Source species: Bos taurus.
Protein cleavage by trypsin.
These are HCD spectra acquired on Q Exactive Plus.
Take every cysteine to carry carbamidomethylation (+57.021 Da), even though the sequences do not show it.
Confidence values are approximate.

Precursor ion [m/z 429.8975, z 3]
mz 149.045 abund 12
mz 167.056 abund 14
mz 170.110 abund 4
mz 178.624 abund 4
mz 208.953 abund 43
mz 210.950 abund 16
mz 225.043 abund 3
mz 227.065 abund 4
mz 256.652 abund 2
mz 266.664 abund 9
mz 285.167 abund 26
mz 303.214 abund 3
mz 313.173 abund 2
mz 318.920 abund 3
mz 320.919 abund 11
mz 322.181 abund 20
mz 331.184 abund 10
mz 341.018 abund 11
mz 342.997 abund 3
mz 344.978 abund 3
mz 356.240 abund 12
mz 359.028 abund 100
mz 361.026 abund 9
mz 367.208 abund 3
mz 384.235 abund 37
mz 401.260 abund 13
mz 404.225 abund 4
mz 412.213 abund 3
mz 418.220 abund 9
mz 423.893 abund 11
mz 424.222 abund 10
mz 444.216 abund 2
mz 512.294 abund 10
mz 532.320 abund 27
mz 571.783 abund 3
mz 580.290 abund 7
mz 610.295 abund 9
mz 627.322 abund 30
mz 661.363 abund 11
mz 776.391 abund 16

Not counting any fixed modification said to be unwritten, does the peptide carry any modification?
The answer is no.

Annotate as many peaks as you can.
303.214 y2 | 532.320 y4 | 266.664 y4(2+) | 661.363 y5 | 331.184 y5(2+) | 776.391 y6 | 285.167 b2 | 384.235 b3 | 512.294 b4 | 256.652 b4(2+) | 627.322 b5 | 322.181 y5-H2O(2+) | 444.216 y7-NH3(2+) | 367.208 b3-NH3 | 610.295 b5-NH3 | 356.240 a3 | 423.893 parent-H2O(3+) | 424.222 parent-NH3(3+)

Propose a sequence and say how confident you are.
RQVQDETQRK
Posterior probability: 99%